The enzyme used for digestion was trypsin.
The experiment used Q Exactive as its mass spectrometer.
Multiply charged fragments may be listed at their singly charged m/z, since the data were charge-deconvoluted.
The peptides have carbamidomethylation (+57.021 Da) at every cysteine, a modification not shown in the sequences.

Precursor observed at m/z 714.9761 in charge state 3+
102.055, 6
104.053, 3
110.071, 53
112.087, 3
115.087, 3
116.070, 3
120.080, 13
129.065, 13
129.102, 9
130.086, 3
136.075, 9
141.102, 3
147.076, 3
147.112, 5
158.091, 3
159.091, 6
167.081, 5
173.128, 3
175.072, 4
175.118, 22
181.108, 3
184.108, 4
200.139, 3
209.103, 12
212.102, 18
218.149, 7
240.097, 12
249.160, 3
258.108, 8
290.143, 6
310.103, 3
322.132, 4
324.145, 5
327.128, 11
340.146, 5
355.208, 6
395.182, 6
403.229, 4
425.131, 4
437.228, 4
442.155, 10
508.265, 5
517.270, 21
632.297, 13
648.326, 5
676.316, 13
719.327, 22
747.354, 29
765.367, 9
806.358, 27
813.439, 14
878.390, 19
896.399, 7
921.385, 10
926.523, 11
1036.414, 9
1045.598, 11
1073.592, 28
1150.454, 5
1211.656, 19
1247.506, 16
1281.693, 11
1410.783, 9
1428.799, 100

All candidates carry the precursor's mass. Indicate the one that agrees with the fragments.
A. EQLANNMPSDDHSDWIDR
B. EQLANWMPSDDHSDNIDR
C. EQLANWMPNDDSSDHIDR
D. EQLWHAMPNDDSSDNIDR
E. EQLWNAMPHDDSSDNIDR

The answer is D. How many b and y ions match? 4 for A, 7 for B, 4 for C, 14 for D and 10 for E.

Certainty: very high
Peaks accounted for: a1 (102.06), immonium M (104.05), immonium H (110.07), immonium R-17 (112.09), internal SS-28 (147.08), y1-17 (158.09), immonium W (159.09), internal SS (175.07), y1 (175.12), internal HA-28 (181.11), internal PN-28 (184.11), internal HA (209.10), internal PN (212.10), b2-18 (240.10), b2 (258.11), y2 (290.14), internal WH (324.15), internal PND (327.13), internal WHA (395.18), y3 (403.23), internal LWH (437.23), internal PNDD (442.16), internal LWHA (508.27), y4 (517.27), y5 (632.30), b5-18 (676.32), y6 (719.33), b6-18 (747.35), b6 (765.37), y7 (806.36), b7-18 (878.39), b7 (896.40), y8 (921.39), y9 (1036.41), y10 (1150.45), y11 (1247.51)